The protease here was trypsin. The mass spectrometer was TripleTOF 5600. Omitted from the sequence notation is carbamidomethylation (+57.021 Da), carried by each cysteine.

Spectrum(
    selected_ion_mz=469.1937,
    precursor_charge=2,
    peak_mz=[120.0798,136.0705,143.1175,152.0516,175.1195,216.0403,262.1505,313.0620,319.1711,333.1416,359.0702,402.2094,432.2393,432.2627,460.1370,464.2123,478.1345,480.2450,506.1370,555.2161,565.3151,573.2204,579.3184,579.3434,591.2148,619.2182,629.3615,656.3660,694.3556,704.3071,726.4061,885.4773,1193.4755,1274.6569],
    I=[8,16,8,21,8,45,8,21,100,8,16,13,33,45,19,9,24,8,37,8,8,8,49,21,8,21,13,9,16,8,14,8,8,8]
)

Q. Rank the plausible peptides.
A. Y(+79.97)DFIGSR
Conf.: 99%

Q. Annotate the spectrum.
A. 120.0798 [immonium F] | 175.1195 [y1] | 216.0403 [a1] | 262.1505 [y2] | 319.1711 [y3] | 359.0702 [b2] | 432.2627 [y4] | 478.1345 [a3] | 506.1370 [b3] | 579.3184 [y5] | 619.2182 [b4] | 694.3556 [y6]

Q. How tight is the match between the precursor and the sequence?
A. That is an error of -1.5 ppm, since the calculated m/z is 469.1944.

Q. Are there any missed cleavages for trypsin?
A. No missed sites.